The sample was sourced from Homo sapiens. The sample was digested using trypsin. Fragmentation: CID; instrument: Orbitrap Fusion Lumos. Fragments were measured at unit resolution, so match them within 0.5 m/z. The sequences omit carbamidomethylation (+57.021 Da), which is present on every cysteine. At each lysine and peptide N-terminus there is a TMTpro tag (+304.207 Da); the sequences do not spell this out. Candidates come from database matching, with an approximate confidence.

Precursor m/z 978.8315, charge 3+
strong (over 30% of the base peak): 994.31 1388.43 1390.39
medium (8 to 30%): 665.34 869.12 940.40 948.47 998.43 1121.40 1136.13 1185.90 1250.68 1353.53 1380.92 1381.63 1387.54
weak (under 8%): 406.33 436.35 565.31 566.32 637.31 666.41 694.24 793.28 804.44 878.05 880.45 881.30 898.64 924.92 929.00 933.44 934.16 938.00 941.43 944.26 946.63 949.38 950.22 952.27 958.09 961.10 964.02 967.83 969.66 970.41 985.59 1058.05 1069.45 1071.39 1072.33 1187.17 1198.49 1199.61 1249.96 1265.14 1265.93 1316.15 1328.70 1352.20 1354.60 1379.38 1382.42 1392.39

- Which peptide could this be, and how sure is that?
    TCVPADINKEEEFVEEFNR [0.99]

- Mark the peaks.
  y13^2: 994.31
b6: 948.47
b15^2: 1185.90
b14^2: 1121.40
b3: 665.34
b10^2: 869.12
b18^2: 1380.92
y7: 940.40
b12^2: 998.43
y4: 565.31
a3: 637.31
b6 iso1: 949.38
b9^2: 804.44
y5: 694.24
y8: 1069.45
y9: 1198.49
y3: 436.35
y6: 793.28
b1: 406.33
y7 iso1: 941.43
b3 iso1: 666.41
y18^2: 1265.14
y11^2: 880.45